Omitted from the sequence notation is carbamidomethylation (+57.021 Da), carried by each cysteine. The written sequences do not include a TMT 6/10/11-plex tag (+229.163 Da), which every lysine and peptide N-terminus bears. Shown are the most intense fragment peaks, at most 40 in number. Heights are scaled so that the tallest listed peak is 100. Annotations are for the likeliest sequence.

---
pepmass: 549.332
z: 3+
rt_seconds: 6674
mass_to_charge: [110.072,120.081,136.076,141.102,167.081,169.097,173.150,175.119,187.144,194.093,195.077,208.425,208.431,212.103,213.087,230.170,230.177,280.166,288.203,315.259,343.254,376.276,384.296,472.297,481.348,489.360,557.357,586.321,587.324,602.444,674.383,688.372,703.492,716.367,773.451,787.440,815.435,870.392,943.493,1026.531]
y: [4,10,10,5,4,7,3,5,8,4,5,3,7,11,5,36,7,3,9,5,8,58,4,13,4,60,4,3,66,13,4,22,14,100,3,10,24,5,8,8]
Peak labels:
intact tag: 230.170
a1: 315.259
b1: 343.254
y1: 376.276
b2: 472.297
y2: 489.360
b3: 587.324
y3: 602.444
a4: 688.372
y4: 703.492
b4: 716.367
a5: 787.440
b5: 815.435
b6: 943.493
b7-H2O: 1026.531
ID: LEDEVQTLLK
Match probability: 99%
Formula: C68[13C]8H130N14[15N]2O23
Theoretical neutral mass: 1644.9704 Da
Bond coverage: 9 of 9
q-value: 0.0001
Species: Homo sapiens
Observed mass: 1644.974 Da
Order not shown by the fragments: none

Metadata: Biological source: Homo sapiens. Sample details: run type: fraction series; material: cells; fraction: 3. Enzyme used for proteolysis: trypsin. How were the spectra acquired? On Q Exactive HF, using HCD.